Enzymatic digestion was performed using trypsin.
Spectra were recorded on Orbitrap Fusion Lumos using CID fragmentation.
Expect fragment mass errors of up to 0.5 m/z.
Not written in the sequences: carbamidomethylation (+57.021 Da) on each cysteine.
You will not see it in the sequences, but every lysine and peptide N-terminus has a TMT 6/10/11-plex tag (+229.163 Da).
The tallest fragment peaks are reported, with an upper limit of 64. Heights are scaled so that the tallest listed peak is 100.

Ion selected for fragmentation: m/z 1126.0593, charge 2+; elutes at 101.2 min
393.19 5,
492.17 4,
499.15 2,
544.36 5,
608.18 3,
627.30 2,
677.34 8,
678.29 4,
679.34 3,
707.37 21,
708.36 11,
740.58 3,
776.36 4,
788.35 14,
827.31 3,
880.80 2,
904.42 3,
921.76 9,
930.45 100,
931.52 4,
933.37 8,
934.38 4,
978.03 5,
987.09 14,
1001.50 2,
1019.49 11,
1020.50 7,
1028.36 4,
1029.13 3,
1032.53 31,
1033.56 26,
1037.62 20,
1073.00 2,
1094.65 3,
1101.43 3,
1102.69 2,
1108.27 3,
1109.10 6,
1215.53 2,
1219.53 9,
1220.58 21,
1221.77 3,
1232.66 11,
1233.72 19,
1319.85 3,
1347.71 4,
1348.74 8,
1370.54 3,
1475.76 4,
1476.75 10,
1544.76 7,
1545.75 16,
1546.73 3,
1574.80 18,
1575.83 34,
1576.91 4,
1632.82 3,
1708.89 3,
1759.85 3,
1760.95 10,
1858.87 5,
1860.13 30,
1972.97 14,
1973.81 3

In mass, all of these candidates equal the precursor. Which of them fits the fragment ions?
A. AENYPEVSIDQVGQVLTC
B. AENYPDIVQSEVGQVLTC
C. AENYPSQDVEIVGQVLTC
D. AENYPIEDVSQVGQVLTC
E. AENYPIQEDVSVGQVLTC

A fits best.

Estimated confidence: 99%
Annotated peaks:
y3	393.19
y4	492.17
y6	677.34
y7	776.36
y8	904.42
y9	1019.49
y11	1219.53
y14	1544.76
b3	544.36
b4	707.37
b6	933.37
b7	1032.53
b9	1232.66
b10	1347.71
b11	1475.76
b12	1574.80
b14	1759.85
b15	1858.87
y9-H2O	1001.50
b8-H2O	1101.43
b9-NH3	1215.53
y6 isotope	678.29
b4 isotope	708.36
b6 isotope	934.38
y9 isotope	1020.50